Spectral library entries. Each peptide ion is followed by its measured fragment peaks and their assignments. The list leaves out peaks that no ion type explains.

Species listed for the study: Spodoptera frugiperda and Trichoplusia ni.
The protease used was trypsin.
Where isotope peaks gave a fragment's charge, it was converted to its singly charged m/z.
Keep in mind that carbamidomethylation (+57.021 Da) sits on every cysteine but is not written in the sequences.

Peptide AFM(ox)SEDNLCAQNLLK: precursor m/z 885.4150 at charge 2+
120.081 100 F immonium
129.102 67 y1-H2O
130.086 39 y1-NH3
147.113 90 y1
191.118 86 a2
219.113 74 b2
260.197 54 y2
302.150 25 b3-CH4SO
314.145 14 int. AQN
356.195 12 int. QNL
360.133 14 int. CAQ
364.118 15 int. M(ox)SE
366.149 46 b3
373.281 20 y3
427.231 13 int. AQNL
453.184 11 b4
474.174 15 int. CAQN
479.144 12 int. M(ox)SED
487.324 53 y4
598.360 13 y5-NH3
615.385 30 y5
686.420 59 y6
846.450 98 y7
959.534 34 y8
1073.581 34 y9
1188.604 54 y10
1317.643 23 y11
1404.677 55 y12
Certainty: near certain, 99%

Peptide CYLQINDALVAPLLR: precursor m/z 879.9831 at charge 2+
133.043 7 a1
136.076 12 Y immonium
158.092 3 y1-NH3
175.119 27 y1
183.149 5 int. PL-CO
211.144 5 int. PL
214.155 5 int. LQ-CO
242.150 16 int. LQ
271.174 4 y2-NH3
288.203 4 y2
296.106 100 a2
301.114 4 int. NDA
324.101 78 b2
405.212 5 int. YLQ
409.190 4 a3
414.197 6 int. INDA
437.185 52 b3
481.313 13 y4-NH3
498.340 36 y4
548.219 3 b4-NH3
552.351 5 y5-NH3
565.244 12 b4
569.377 44 y5
668.444 27 y6
678.328 3 b5
781.528 19 y7
852.566 45 y8
967.593 20 y9
1064.616 4 y10-NH3
1081.635 82 y10
1194.721 57 y11
1304.762 3 y12-H2O
1305.755 18 y12-NH3
1322.777 27 y12
1435.866 19 y13
Certainty: near certain, 99%

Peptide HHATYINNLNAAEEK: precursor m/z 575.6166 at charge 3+
110.072 59 H immonium
129.102 33 y1-H2O
130.086 20 y1-NH3
136.076 75 Y immonium
143.082 7 int. AA
147.113 32 y1
158.092 7 int. NA-CO
186.087 21 int. NA
200.139 20 int. IN-CO
201.087 11 int. AE
209.104 17 int. HA
228.134 23 int. IN
229.093 19 int. NN
247.130 9 a2
257.124 14 int. NAA
258.145 44 y2-H2O
272.124 9 int. AAE
275.125 93 b2
276.155 45 y2
328.151 33 b3-H2O
330.128 6 int. AEE
342.178 9 int. INN
346.162 17 b3
386.166 10 int. NAAE
387.188 38 y3-H2O
405.198 19 y3
429.198 38 b4-H2O
447.210 33 b4
473.213 9 int. HATY
476.234 44 y4
547.274 44 y5
582.278 24 a5
592.262 56 b5-H2O
610.273 100 b5
644.289 16 y6-NH3
661.315 83 y6
695.362 24 a6
705.347 7 b6-H2O
723.356 45 b6
774.398 25 y7
837.401 52 b7
871.412 6 y8-NH3
888.439 13 y8
934.415 29 b8-NH3
951.438 28 b8
985.459 14 y9-NH3
1002.482 17 y9
Certainty: near certain, 99%

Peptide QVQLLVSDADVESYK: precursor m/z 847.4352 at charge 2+
129.102 19 y1-H2O
130.086 11 y1-NH3
136.076 18 Y immonium
147.113 25 y1
200.139 52 a2
210.124 21 b2-H2O
211.108 19 b2-NH3
214.155 14 int. QL-CO
228.134 38 b2
242.150 16 int. QL
310.174 17 y2
338.180 24 b3-H2O
339.166 100 b3-NH3
341.218 8 int. VQL
355.234 15 int. QLL
356.193 43 b3
389.130 12 int. SDAD
397.209 34 y3
451.267 15 b4-H2O
452.251 35 b4-NH3
469.278 15 b4
508.239 10 y4-H2O
526.252 28 y4
564.351 8 b5-H2O
565.338 9 b5-NH3
625.320 25 y5
663.413 7 b6-H2O
740.341 9 y6
811.383 21 y7
926.408 15 y8
1013.442 60 y9
1112.510 52 y10
1225.595 32 y11
1338.679 15 y12
Certainty: near certain, 99%

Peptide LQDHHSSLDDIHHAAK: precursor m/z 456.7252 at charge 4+
110.072 100 H immonium
115.087 9 int. AA-CO
129.102 34 y1-H2O
130.086 25 y1-NH3
143.082 5 int. AA
147.113 25 y1
181.109 3 int. HA-CO
201.123 4 y2-NH3
209.103 15 int. HA
213.627 3 y4++
218.150 7 y2
225.099 9 int. HS
225.123 4 b2-NH3
242.150 4 b2
251.150 5 int. IH
253.093 10 int. DH
275.125 14 int. HH
280.141 5 int. HAA
289.187 9 y3
417.198 3 int. HHAA
426.246 18 y4
563.305 27 y5
676.387 17 y6
791.415 5 y7
906.439 5 y8
1148.496 7 b10
1193.599 5 y11
1330.649 5 y12
Certainty: near certain, 99%